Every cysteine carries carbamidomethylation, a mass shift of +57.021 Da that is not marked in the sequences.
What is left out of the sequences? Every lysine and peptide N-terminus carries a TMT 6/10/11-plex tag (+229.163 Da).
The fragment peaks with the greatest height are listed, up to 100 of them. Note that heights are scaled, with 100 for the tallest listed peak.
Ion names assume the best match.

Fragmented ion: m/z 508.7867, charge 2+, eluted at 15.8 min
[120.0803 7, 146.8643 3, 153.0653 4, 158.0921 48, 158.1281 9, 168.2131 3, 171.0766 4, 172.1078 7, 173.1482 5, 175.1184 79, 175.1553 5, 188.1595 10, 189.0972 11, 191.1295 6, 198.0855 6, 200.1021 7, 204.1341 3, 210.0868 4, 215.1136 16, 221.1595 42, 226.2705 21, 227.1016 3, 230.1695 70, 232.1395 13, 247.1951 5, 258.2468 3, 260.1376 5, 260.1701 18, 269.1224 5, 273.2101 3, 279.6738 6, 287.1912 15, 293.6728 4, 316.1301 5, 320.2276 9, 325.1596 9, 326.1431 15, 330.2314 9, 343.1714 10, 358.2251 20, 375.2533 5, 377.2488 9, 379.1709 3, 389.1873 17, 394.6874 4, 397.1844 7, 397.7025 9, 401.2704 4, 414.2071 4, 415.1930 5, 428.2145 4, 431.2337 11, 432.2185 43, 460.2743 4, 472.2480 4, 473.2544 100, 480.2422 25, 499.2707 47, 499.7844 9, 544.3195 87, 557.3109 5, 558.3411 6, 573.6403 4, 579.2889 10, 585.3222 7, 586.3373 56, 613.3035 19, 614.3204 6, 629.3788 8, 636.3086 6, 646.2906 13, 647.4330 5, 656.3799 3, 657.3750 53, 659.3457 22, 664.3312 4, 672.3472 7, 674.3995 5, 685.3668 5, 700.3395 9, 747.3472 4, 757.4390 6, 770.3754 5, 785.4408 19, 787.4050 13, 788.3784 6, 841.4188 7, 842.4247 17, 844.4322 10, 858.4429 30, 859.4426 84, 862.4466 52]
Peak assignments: 158.09 y1-17, 175.12 y1, 215.11 y2-17, 230.17 tag ion, 232.14 y2, 330.23 a1, 343.17 y3-17, 358.23 b1, 414.21 y4-17, 428.21 int DLAQ, 431.23 y4, 473.25 b2, 499.78 parent-18^2+, 544.32 y5, 558.34 a3, 586.34 b3, 629.38 a4, 657.38 b4, 659.35 y6, 757.44 a5, 785.44 b5
Peptide: QDLAQGR
Estimated probability: 98%
Taxon: Homo sapiens
Observed mass: 1015.559 Da
Stretches of unproven order: none

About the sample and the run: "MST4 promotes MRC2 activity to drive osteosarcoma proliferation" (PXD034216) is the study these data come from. The biological material was derived from Homo sapiens. The sample: strain: SaOS-2; material: osteosarcoma cells; tmt mix: MST4 overexpression and empty vector control, three replicates each. The protein sample was treated with trypsin for digestion. Setup: Orbitrap Fusion, HCD.